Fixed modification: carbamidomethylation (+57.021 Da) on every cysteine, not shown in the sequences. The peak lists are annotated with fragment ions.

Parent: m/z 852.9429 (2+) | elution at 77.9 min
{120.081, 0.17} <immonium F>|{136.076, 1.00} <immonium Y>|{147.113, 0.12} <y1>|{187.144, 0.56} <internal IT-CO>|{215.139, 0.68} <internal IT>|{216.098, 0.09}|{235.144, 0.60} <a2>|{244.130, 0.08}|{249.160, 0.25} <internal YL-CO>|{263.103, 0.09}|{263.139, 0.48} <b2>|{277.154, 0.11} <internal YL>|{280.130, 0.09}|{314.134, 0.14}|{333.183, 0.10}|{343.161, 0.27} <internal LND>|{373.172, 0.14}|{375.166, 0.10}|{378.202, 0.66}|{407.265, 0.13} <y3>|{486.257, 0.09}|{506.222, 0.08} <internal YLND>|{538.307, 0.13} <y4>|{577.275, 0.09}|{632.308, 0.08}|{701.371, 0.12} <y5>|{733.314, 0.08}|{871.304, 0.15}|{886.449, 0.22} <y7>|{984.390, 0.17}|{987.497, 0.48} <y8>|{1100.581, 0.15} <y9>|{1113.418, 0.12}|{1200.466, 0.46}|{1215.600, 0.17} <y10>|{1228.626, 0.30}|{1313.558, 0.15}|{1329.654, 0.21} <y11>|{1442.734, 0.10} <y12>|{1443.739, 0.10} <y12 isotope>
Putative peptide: VYLNDITGQYMFIK
Certainty: 90%
Lower-ranked matches: none in contention
Mods: none; Formula: C80H121N17O22S; Precursor mass error: +7.0 ppm; Source protein: Outer membrane protein (PBR_0330, D8DXY1); Location: 388-401; Taxon: Segatella baroniae; Stretches of unproven order: V1-Y2, G8-Q9, F12-I13

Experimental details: The material is from Segatella baroniae B14. Sample details: strain: B14; material: cells; medium: M2-B. Protease used: trypsin. The instrument was Q Exactive HF, and the fragmentation method was HCD.